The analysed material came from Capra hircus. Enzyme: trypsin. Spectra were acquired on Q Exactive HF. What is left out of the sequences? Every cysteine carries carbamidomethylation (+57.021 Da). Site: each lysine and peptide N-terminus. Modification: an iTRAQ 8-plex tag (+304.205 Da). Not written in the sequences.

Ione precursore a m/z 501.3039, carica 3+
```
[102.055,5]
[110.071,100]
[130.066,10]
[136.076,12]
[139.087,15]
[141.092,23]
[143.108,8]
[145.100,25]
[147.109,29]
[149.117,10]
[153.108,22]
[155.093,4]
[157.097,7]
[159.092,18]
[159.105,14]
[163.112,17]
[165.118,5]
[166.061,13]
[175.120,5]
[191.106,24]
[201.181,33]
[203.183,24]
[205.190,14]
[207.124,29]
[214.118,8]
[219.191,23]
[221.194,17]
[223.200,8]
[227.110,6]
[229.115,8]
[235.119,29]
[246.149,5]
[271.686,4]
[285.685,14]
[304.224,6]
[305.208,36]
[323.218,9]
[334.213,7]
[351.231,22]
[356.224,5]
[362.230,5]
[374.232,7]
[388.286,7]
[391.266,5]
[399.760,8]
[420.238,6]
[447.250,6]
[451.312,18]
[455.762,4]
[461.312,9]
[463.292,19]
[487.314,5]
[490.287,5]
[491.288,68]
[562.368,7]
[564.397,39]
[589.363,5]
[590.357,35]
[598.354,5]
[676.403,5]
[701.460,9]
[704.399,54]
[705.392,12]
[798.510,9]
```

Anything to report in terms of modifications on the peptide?
No, none to report.

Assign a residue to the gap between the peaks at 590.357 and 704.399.
The residue matching the gap of 114.042 is asparagine (N), residue mass 114.043.

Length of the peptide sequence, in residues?
7 amino acid residues.

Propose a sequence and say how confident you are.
{"WVNPHKL": "fairly high, 95%"}

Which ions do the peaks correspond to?
564.397: y2 +KL
701.460: y3 +H
351.231: y3^2+
798.510: y4 +P
399.760: y4^2+
491.288: b1 +W
590.357: b2 +V
704.399: b3 +N
463.292: a1
562.368: a2
676.403: a3
110.071: Imm-H
159.092: Imm-W

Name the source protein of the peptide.
Glucose-6-phosphate 1-dehydrogenase (G6PD, A0A452ENU2), residues 509 to 515.

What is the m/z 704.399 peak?
mz=704.399; ion=b3; description=the first 3 residues (WVN), charge 1+

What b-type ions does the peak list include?
b1, b2 and b3.